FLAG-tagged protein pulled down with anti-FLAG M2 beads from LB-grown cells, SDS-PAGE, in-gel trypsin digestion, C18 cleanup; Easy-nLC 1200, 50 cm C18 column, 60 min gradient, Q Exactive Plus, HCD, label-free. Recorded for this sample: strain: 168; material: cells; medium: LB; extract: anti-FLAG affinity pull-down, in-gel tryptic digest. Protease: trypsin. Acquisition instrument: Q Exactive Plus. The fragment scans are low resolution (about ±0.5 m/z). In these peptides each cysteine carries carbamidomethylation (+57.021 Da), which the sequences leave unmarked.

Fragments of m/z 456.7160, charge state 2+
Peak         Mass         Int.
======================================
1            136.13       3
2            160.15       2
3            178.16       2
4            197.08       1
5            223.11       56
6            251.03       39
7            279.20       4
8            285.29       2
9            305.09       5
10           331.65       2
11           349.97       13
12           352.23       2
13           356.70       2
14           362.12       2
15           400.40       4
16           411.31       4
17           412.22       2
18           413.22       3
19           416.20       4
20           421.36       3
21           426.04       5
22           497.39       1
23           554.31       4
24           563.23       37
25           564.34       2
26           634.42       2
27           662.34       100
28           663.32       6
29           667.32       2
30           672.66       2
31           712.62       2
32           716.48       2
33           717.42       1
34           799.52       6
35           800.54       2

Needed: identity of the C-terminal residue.
Tyrosine, i.e. Y.

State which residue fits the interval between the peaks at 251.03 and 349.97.
gap=98.94; residue=valine (V); residue mass=99.07

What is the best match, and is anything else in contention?
SYVFHPY
Estimated confidence: high, 99%

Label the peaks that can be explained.
y5: 662.34
a2: 223.11
b2: 251.03
y4: 563.23
b3: 349.97
y5 isotope: 663.32
y3: 416.20
y2: 279.20
imm Y: 136.13
y6^2: 413.22
b5: 634.42
y5^2: 331.65
y4 isotope: 564.34

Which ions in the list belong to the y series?
y2, y3, y4, y5 and y6.